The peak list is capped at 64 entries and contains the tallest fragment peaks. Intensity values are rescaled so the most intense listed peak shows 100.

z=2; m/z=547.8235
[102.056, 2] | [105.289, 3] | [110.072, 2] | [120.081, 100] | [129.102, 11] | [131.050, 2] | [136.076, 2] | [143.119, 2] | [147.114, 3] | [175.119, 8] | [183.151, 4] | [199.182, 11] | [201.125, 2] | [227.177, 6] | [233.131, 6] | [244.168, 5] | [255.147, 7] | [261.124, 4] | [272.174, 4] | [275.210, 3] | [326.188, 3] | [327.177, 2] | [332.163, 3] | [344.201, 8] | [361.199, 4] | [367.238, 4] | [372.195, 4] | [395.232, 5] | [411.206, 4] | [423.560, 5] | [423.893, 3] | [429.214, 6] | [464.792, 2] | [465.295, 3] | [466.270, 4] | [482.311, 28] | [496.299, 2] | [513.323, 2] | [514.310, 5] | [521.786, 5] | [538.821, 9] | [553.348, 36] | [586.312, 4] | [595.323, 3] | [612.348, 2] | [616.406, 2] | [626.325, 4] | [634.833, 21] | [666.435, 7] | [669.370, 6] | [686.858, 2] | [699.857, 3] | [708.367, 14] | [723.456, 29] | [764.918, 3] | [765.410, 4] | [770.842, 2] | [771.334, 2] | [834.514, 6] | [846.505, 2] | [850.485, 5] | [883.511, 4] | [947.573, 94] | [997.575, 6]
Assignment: FQ[Ammonia-loss]IGIAPLPR
ID confidence: fair, 70%
Competing matches: none of these (speculative, 30%)
Measured neutral mass: 1093.632 Da
Assigned peaks:
120.081: F immonium
175.119: y1
255.147: y2-NH3
272.174: y2
344.201: a3
372.195: b3
395.232: int Q[Ammonia-loss]IGI
411.206: b4-H2O
429.214: b4
482.311: y4
538.821: precursor-H2O^2+
553.348: y5
595.323: b6-H2O
666.435: y6
723.456: y7
947.573: y9

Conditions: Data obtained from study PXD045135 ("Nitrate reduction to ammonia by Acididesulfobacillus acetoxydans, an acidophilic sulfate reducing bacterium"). The specimen is from Acididesulfobacillus acetoxydans. Sample details: strain: DSM 29876; material: cells; medium: anoxic basal medium with glycerol and yeast extract; time: mid-exponential phase; treatment: nitrate as electron acceptor (20 mM nitrate). Protein cleavage by trypsin. Fragmentation: HCD; instrument: Orbitrap Exploris 480.